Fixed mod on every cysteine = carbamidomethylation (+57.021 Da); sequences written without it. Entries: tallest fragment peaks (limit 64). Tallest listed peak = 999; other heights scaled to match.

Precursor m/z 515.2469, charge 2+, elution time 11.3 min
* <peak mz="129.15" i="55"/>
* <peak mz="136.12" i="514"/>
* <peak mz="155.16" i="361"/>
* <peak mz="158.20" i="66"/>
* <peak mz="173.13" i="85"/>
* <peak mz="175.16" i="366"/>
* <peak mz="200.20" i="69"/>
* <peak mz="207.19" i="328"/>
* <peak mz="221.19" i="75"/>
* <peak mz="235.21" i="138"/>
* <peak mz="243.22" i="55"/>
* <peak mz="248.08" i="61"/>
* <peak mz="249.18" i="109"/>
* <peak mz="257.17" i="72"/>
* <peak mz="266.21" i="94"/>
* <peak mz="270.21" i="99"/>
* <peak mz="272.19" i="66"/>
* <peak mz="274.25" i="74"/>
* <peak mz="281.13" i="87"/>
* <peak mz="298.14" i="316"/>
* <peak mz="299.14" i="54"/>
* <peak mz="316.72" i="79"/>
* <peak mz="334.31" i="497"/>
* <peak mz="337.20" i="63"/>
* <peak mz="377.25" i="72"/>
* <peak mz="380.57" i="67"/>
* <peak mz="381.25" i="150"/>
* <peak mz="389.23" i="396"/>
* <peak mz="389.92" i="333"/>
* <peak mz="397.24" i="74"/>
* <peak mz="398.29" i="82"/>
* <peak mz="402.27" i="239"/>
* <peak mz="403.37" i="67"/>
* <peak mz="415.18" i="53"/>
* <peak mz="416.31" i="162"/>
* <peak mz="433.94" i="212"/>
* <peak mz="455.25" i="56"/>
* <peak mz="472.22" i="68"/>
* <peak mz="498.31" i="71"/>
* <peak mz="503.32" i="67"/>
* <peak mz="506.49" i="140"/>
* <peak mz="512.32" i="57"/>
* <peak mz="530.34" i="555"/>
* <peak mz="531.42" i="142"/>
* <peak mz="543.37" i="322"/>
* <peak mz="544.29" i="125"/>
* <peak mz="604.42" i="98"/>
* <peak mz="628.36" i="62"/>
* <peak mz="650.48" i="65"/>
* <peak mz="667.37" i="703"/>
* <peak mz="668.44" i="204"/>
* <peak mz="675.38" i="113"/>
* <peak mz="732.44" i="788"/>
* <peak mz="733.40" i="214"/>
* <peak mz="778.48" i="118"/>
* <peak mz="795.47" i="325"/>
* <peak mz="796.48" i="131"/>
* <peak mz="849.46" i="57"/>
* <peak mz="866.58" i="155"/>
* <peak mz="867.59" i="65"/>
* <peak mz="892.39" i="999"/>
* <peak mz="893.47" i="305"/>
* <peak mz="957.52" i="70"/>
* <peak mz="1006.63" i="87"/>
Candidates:
* HCGATSAGLR	secure, 99%
Molecular formula: C40H68N16O14S
Precursor mass error: -2.8 ppm
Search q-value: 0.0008
Source protein: Histone-lysine N-methyltransferase 2C (KMT2C, Q8NEZ4)
Species: Homo sapiens
Peak labels:
- 158.20: y1-NH3
- 175.16: y1
- 243.22: y5-H2O++
- 270.21: y2-H2O or a2
- 281.13: b2-NH3
- 298.14: b2
- 337.20: b3-H2O
- 398.29: y4-H2O or a4
- 416.31: y4
- 503.32: y5
- 506.49: prec-H2O++
- 604.42: y6
- 675.38: y7
- 732.44: y8
- 733.40: y8 13C
- 892.39: y9
- 893.47: y9 13C

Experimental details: The sample material stems from Homo sapiens. Sample conditions: run type: fraction series; strain: HCCLM3; material: cultured cells; health: hepatocellular carcinoma; medium: DMEM with 10% fetal bovine serum; extract: whole-cell lysate tryptic peptides, high-pH reversed-phase fractionated; fraction: 2. Digestion enzyme: trypsin. Instrument and fragmentation method: Q Exactive HF, HCD. Fragments were measured at unit resolution, so match them within 0.5 m/z.